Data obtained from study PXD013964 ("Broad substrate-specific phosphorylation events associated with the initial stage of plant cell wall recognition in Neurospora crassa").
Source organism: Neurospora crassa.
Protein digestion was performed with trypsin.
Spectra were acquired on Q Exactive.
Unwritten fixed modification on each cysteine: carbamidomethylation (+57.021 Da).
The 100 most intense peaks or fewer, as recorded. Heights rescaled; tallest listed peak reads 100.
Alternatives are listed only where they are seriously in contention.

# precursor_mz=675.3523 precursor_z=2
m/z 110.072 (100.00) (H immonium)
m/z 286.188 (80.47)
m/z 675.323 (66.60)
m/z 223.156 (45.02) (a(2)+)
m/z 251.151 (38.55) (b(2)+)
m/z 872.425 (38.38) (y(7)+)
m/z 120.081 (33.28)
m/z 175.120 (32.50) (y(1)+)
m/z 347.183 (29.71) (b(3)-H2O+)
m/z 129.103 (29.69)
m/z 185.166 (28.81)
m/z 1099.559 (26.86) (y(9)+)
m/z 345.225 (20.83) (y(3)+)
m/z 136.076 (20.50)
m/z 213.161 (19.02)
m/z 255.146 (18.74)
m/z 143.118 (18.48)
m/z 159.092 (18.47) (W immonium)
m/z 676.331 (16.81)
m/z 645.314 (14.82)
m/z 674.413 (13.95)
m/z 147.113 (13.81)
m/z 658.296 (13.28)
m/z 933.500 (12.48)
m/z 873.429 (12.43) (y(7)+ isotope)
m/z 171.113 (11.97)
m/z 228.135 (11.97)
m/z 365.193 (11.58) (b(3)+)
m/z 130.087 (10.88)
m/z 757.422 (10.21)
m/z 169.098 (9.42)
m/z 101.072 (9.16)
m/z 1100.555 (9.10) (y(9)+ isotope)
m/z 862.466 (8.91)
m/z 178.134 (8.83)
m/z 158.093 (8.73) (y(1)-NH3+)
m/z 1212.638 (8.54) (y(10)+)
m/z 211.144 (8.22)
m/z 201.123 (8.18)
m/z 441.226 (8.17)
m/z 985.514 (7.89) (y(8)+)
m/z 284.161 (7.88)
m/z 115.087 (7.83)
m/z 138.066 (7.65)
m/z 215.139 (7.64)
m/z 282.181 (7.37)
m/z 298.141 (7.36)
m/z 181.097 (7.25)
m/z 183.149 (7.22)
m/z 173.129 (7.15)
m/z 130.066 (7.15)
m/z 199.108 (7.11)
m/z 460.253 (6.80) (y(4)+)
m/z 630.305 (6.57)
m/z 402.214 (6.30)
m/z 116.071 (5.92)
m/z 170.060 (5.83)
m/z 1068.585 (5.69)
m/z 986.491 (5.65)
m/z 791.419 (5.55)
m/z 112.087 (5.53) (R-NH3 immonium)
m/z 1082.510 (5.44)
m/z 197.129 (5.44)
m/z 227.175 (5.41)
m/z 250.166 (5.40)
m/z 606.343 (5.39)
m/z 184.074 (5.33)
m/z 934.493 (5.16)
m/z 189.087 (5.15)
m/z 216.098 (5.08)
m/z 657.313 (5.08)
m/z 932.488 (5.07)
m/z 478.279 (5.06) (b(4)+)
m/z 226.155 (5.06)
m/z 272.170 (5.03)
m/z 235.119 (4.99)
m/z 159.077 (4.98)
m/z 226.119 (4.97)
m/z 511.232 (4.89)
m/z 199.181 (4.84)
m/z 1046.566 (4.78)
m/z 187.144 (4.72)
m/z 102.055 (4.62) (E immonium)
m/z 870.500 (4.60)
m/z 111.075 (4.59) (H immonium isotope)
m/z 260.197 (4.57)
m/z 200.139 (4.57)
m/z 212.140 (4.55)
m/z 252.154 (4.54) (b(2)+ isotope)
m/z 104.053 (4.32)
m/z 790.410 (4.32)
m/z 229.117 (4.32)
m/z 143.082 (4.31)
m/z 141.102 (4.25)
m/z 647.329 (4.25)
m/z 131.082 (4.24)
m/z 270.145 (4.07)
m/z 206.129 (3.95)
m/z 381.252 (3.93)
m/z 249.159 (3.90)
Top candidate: HLNLPWEDAVR
How sure: 0.99
Mods: none | Molecular formula: C61H92N18O17 | Bonds covered: 7 of 10 | From protein: Pyrimidine 5'-nucleotidase (NCU05264, Q7S8C1) | Location: 52-62 | Organism: Neurospora crassa | Order taken from the database: P5-E7, A9-V10